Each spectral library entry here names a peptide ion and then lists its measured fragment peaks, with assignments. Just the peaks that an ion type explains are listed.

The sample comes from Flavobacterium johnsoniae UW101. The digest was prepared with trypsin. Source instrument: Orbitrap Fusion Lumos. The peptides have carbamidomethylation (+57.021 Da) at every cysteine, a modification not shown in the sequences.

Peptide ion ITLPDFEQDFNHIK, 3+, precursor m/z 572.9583
147.11  26 <y1> / 183.15  21 <internal LP-28> /
185.09  21 <internal PD-28> / 187.14  100 <a2> /
197.13  76 <b2-18> / 211.14  14 <internal LP> /
213.09  80 <internal PD> / 215.14  62 <b2> /
260.20  25 <y2> / 310.21  27 <b3-18> /
360.16  37 <internal PDF> / 397.26  25 <y3> /
489.20  24 <internal PDFE> / 511.30  15 <y4> /
589.28  14 <y9^2> / 658.37  31 <y5> /
686.32  15 <y11-18^2> / 686.81  21 <y11-17^2> /
695.32  99 <y11^2> / 732.28  17 <internal PDFEQD> /
751.87  13 <y12^2> / 773.39  54 <y6> /
884.42  30 <y7-17> / 901.45  40 <y7> /
1013.47  16 <y8-17> / 1030.49  40 <y8> /
1177.56  47 <y9> / 1275.56  14 <y10-17> /
1292.58  40 <y10> / 1389.63  31 <y11>
Probability correct: 99%

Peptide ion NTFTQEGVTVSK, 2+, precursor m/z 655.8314
120.08  40 <immonium F> / 129.10  30 <y1-18> /
130.09  14 <y1-17> / 147.11  24 <y1> /
188.10  64 <a2> / 198.09  35 <b2-18> /
216.10  100 <b2> / 221.13  14 <internal TF-28> /
230.11  9 <internal TQ> / 234.14  41 <y2> /
249.12  14 <internal TF> / 333.21  12 <y3> /
345.15  24 <b3-18> / 363.16  14 <b3> /
434.26  41 <y4> / 590.35  31 <y6> /
719.39  41 <y7> / 830.42  26 <y8-17> /
847.45  25 <y8> / 948.50  62 <y9> /
1095.56  45 <y10>
Probability correct: 99%

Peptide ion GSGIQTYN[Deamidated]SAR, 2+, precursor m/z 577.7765
136.08  17 <immonium Y> / 175.12  12 <y1> /
184.07  28 <b3-18> / 333.19  78 <y3> /
448.22  54 <y4> / 611.28  41 <y5> /
712.33  95 <y6> / 823.36  46 <y7-17> /
840.39  100 <y7>
Probability correct: 95%